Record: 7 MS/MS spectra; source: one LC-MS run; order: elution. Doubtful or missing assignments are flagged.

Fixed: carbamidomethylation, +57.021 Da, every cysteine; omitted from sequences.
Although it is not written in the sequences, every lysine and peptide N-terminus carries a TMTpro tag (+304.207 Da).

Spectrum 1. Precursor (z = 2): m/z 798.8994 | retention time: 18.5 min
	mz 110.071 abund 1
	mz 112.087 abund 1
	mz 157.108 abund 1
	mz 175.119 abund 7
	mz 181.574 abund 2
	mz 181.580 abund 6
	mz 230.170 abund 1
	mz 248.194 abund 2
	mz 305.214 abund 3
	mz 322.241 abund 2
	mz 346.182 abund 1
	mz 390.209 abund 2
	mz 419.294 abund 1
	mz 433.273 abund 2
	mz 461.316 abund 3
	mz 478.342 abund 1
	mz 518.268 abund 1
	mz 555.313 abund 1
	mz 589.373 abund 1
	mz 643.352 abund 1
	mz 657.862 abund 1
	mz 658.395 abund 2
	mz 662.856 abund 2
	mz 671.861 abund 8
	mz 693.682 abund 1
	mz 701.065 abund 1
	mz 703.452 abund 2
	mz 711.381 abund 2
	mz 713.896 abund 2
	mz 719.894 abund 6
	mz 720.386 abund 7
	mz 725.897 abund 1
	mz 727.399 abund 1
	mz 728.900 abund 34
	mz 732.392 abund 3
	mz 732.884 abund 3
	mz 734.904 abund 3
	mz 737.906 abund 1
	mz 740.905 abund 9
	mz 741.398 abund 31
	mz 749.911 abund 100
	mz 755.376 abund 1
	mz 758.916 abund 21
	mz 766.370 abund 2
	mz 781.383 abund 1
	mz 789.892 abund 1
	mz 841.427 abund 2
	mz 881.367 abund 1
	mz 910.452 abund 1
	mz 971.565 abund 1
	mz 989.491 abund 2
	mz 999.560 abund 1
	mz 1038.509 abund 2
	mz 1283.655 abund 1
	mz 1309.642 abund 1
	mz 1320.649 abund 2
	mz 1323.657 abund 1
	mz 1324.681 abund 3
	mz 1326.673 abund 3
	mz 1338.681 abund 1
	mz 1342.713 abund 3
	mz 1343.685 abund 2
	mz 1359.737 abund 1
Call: RQS[Phospho]SHVQSQR - 98%
Explained intensity: 41%
Bonds covered: 6 of 9
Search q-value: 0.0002
Peak identities: {"110.07": "immonium H", "112.09": "immonium R-NH3", "157.11": "y1-H2O", "175.12": "y1", "305.21": "intact tag", "390.21": "y3", "461.32": "b1", "518.27": "y4", "555.31": "b7-H3PO4^2", "589.37": "b2", "658.40": "b3-H3PO4", "662.86": "b9-H3PO4^2", "749.91": "precursor-H3PO4^2", "789.89": "precursor-H2O^2", "841.43": "y7", "910.45": "y8-H3PO4", "1038.51": "y9-H3PO4"}

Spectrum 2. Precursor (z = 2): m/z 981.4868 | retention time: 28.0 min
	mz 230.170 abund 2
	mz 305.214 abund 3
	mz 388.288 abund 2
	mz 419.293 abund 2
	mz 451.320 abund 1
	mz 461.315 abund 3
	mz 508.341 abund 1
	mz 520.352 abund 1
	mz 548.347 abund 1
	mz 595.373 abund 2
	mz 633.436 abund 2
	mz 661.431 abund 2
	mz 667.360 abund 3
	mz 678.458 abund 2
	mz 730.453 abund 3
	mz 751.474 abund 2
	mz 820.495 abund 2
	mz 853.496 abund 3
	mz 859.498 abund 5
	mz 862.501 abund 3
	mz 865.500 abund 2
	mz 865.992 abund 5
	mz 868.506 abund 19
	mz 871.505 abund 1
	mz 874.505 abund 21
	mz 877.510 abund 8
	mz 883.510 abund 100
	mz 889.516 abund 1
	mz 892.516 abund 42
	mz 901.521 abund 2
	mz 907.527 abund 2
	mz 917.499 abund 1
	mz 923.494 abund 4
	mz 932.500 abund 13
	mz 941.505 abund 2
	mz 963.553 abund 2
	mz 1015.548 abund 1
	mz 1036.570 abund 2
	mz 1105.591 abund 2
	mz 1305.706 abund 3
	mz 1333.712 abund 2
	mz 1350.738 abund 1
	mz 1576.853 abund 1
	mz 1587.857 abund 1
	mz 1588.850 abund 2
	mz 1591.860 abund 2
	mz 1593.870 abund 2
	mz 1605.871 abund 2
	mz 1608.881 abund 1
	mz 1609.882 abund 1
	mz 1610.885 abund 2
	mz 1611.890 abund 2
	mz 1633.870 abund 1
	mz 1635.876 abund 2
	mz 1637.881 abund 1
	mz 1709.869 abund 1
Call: RSIS[Phospho]ESS[Phospho]RSGK - 80%; or RSIS[Phospho]ES[Phospho]SRSGK - 10%
Peak identities (top candidate): {"305.21": "intact tag", "451.32": "y1", "461.32": "b1", "508.34": "y2", "520.35": "a2", "548.35": "b2", "595.37": "y3", "633.44": "a3", "661.43": "b3", "730.45": "b4-H3PO4", "751.47": "y4", "820.50": "y5-H3PO4", "859.50": "b5-H3PO4", "907.53": "y6-H3PO4", "932.50": "precursor-H3PO4^2", "1036.57": "y7-H3PO4"}

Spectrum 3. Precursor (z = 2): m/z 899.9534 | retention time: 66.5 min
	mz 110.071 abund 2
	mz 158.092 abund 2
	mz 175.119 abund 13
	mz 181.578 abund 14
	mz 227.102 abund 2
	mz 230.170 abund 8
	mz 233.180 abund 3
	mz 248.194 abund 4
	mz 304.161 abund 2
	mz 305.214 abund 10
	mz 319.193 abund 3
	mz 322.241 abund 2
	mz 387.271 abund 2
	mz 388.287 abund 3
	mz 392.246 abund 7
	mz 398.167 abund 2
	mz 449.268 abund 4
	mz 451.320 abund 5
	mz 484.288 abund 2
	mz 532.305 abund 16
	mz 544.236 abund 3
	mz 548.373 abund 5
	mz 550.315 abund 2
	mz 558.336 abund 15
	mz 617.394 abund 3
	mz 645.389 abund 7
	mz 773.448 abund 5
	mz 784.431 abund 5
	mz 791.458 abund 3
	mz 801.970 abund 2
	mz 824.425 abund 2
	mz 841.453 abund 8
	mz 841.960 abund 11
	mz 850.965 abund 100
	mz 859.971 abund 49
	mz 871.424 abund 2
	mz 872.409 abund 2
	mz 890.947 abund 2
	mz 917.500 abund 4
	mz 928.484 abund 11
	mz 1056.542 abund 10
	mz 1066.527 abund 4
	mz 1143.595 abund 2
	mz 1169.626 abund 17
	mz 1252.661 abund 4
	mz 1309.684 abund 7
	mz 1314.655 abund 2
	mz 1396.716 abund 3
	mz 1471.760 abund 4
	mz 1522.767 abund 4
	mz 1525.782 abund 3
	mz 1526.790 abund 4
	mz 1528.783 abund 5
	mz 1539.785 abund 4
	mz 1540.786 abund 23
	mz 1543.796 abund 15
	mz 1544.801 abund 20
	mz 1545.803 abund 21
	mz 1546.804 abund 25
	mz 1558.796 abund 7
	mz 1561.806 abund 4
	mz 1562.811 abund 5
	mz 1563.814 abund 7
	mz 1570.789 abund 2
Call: SGT[Phospho]IQSGPEGNLVR - 99%
Explained intensity: 48%
Bonds covered: 10 of 13
Peak identities: {"158.09": "y1-NH3", "175.12": "y1", "227.10": "int PE", "305.21": "intact tag", "387.27": "y3", "392.25": "b1", "398.17": "int PEGN", "449.27": "b2", "484.29": "y4-NH3", "532.31": "b3-H3PO4", "558.34": "y5", "645.39": "b4-H3PO4", "773.45": "b5-H3PO4", "784.43": "y7", "824.43": "y8-NH3", "841.45": "y8", "850.97": "precursor-H3PO4^2", "871.42": "b5", "890.95": "precursor-H2O^2", "917.50": "b7-H3PO4", "928.48": "y9", "1056.54": "y10", "1143.60": "b9-H3PO4", "1169.63": "y11", "1252.66": "y12-H3PO4", "1309.68": "y13-H3PO4", "1314.66": "b11-H3PO4"}

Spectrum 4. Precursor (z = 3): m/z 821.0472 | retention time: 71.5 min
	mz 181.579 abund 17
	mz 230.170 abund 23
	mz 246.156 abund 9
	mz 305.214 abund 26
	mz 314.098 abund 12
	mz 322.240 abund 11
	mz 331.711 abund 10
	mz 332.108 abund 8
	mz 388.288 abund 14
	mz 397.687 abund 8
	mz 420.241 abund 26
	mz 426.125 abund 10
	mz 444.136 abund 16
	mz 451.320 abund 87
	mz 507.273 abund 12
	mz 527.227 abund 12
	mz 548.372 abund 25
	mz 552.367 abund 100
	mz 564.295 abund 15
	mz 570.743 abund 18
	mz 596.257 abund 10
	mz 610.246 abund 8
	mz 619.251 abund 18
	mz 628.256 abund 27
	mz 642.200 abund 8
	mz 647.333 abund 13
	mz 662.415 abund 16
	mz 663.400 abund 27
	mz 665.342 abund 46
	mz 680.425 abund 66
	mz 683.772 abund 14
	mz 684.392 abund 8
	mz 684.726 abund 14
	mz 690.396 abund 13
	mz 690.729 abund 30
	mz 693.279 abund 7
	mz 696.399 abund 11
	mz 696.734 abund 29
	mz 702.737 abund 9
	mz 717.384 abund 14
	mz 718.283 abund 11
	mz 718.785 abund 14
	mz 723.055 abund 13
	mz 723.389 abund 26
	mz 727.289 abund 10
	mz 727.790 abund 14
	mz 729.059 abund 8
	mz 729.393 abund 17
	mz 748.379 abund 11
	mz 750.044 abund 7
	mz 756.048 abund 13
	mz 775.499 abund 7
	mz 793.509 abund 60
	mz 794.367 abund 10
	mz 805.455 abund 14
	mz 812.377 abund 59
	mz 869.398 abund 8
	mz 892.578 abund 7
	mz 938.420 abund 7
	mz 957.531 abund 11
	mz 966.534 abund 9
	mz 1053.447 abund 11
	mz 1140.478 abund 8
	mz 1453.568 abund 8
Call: DSGTM[Oxidation]GS[Phospho]DSDESVIQTK - 90%; or DSGTM[Oxidation]GSDS[Phospho]DESVIQTK - 5%
Explained intensity: 54%
Bonds covered: 11 of 16
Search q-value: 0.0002
Peak identities (top candidate): {"305.21": "intact tag", "314.10": "int SDE-H2O", "331.71": "y3-H2O^2", "332.11": "int SDE", "420.24": "b1", "451.32": "y1", "507.27": "b2", "552.37": "y2", "564.30": "b3", "647.33": "b4-H2O", "662.42": "y3-H2O", "663.40": "y3-NH3", "665.34": "b4", "680.43": "y3", "748.38": "b5-CH4SO", "775.50": "y4-H2O", "793.51": "y4", "794.37": "b5-H2O", "812.38": "b5", "869.40": "b6", "892.58": "y5", "938.42": "b7-H3PO4", "1053.45": "b8-H3PO4", "1140.48": "b9-H3PO4"}

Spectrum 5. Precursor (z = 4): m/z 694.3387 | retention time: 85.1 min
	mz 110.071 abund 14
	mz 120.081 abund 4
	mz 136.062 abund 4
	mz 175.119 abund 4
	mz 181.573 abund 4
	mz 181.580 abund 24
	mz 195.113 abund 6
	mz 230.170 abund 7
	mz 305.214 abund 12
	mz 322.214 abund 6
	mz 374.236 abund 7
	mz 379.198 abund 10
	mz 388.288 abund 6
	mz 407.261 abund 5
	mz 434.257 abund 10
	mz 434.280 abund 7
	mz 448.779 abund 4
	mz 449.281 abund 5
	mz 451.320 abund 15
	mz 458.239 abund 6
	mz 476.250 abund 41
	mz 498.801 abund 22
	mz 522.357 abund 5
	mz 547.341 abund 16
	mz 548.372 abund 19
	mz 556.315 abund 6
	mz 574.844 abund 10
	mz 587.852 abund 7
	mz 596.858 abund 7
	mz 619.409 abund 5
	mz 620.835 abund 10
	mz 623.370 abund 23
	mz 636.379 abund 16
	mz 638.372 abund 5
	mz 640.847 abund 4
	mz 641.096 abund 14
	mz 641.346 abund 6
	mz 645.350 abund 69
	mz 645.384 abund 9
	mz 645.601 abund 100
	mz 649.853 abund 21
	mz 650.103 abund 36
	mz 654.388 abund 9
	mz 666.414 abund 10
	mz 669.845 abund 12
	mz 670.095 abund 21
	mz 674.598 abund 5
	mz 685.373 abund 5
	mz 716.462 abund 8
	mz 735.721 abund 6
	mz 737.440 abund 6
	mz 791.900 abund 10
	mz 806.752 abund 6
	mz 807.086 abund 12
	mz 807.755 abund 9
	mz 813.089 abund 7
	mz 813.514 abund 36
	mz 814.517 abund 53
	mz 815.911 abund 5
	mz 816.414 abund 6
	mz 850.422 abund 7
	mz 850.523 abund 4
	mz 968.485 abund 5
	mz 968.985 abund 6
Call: S[Phospho]IRHVS[Phospho]FQDEDEIVRINPR - 90%
Explained intensity: 19%
Bonds covered: 6 of 18
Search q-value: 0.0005
Peak identities: {"110.07": "immonium H", "120.08": "immonium F", "175.12": "y1", "305.21": "intact tag", "322.21": "b3-H3PO4^2", "434.28": "y7^2", "498.80": "y8^2", "556.32": "y9^2", "620.84": "y10^2", "638.37": "y5-NH3", "669.85": "precursor-H3PO4^4", "670.10": "precursor-H3PO4^4 iso1", "737.44": "y6-NH3", "815.91": "y13^2", "816.41": "y13^2 iso1", "850.42": "y14-H3PO4^2", "850.52": "y7-NH3", "968.49": "y16-H3PO4^2", "968.99": "y16-H3PO4^2 iso1"}

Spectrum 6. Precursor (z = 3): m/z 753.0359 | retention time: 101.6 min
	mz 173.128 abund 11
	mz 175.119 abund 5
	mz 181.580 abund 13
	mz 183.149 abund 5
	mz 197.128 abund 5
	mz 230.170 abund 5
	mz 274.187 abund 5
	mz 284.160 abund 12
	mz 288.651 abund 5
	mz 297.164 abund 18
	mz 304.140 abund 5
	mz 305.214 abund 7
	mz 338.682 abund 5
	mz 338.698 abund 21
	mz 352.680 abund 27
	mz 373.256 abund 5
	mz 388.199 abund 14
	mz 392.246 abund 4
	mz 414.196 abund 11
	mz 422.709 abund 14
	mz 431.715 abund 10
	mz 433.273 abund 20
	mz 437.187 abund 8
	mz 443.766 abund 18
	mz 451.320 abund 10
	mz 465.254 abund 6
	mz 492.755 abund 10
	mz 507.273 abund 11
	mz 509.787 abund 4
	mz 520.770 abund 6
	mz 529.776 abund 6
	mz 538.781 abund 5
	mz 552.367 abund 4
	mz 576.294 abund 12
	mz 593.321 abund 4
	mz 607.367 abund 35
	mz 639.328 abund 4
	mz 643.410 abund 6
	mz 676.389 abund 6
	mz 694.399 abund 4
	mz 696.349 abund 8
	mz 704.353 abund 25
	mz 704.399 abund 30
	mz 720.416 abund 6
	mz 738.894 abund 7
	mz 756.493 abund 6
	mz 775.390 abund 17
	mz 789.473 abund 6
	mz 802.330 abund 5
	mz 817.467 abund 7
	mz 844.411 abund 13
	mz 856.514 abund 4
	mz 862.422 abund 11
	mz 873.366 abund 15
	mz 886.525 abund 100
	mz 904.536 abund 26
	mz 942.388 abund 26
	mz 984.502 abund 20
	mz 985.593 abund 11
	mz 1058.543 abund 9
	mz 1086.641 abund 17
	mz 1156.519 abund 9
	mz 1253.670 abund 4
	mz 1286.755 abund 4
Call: SDS[Phospho]QASLTVPLS[Phospho]PHVVR - 98%
Explained intensity: 53%
Bonds covered: 9 of 16
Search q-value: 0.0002
Peak identities: {"175.12": "y1", "197.13": "int VP", "274.19": "y2", "305.21": "intact tag", "338.70": "y6-H3PO4^2", "373.26": "y3", "392.25": "b1", "443.77": "y8-H3PO4^2", "492.76": "y8^2", "507.27": "b2", "576.29": "b3-H3PO4", "607.37": "y5", "676.39": "y6-H3PO4", "704.35": "b4-H3PO4", "775.39": "b5-H3PO4", "789.47": "y7-H3PO4", "802.33": "b4", "862.42": "b6-H3PO4", "873.37": "b5", "886.53": "y8-H3PO4", "942.39": "b6-H2O", "984.50": "y8", "985.59": "y9-H3PO4", "1086.64": "y10-H3PO4", "1156.52": "b8-H2O", "1286.76": "y12-H3PO4"}

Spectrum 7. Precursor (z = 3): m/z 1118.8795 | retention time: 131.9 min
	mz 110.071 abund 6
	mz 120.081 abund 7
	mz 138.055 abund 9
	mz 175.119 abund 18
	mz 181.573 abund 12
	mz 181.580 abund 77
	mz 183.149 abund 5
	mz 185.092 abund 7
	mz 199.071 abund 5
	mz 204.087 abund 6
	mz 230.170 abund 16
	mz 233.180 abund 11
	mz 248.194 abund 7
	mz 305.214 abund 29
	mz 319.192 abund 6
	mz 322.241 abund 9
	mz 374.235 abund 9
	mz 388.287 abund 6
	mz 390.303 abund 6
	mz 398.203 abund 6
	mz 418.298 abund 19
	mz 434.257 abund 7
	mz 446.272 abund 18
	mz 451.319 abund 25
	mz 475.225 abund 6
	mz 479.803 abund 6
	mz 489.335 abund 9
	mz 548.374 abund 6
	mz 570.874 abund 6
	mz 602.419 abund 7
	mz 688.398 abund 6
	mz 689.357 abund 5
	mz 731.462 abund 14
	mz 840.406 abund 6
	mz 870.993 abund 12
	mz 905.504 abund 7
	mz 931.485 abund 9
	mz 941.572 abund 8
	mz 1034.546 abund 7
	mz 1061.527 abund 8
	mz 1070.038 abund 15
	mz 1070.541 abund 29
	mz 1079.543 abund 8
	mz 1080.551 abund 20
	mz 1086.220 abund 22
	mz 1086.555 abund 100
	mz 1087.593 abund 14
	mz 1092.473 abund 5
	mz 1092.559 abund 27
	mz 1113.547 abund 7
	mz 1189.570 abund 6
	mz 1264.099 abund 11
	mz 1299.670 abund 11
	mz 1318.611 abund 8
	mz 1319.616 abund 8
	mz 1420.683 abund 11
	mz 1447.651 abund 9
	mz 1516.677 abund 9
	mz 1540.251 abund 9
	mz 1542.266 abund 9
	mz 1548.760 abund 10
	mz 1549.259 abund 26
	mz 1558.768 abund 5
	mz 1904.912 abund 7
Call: LALEARPLLSQEDS[Phospho]EEEENELEALSR - 99%
Explained intensity: 28%
Bonds covered: 13 of 25
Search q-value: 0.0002
Peak identities: {"175.12": "y1", "305.21": "intact tag", "390.30": "a1", "418.30": "b1", "446.27": "y4", "479.80": "b6^2", "489.34": "b2", "602.42": "b3", "688.40": "y6", "731.46": "b4", "870.99": "b13^2", "905.50": "b14-H3PO4^2", "931.49": "y8", "941.57": "b6-NH3", "1034.55": "b16-H3PO4^2", "1086.22": "precursor-H3PO4^3", "1189.57": "y10", "1318.61": "y11", "1319.62": "y11 iso1", "1447.65": "y12", "1516.68": "y13-H3PO4"}

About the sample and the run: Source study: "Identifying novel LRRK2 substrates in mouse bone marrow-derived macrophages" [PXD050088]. Sample species: Mus musculus. The sample: material: bone marrow-derived macrophages. The digestion used trypsin. The measurements used Orbitrap Eclipse as the mass spectrometer and HCD for fragmentation.